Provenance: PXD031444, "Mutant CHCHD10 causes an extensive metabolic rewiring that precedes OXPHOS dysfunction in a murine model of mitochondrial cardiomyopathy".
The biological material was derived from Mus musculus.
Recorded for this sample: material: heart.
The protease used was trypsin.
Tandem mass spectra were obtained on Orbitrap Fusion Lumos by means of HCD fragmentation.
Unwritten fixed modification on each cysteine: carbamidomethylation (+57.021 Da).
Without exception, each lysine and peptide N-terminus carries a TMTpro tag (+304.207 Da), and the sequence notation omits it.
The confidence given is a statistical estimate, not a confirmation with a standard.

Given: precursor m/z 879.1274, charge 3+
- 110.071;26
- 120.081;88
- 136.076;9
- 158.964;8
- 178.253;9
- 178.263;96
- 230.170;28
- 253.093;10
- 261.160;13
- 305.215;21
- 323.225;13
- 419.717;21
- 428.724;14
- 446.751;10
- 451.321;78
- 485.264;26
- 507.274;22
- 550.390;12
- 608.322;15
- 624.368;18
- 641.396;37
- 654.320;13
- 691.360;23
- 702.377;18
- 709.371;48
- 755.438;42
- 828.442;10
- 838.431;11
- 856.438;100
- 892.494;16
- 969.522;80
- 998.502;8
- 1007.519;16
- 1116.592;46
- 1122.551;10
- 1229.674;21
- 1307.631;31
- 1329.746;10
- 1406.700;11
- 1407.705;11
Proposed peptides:
1. SDTTFLFLVGQDDHNW(+3.99)K	probable, 90%
Modified residues: oxidation to kynurenine on W16
Calculated monoisotopic mass: 2634.3575 Da
Precursor mass error: +1.1 ppm
Cleavages seen: 14 of 16
Observed mass: 2634.360 Da
Order not fixed by the main ion series: S1-D2, G10-Q11
Assignments:
856.438	b5+
120.081	immonium F
969.522	b6+
451.321	y1+
709.371	b4+
1116.592	b7+
755.438	y3+
641.396	y2+
1307.631	y8+
110.071	immonium H
691.360	b4-H2O+
507.274	b2+
1229.674	b8+
305.215	tag ion
624.368	y2-NH3+
1007.519	y5+
892.494	y4+
608.322	b3+
654.320	y8++
261.160	FL internal
838.431	b5-H2O+
1407.705	y9+ isotope
1406.700	y9+
1122.551	y6+
828.442	a5+
446.751	y4++
253.093	DH internal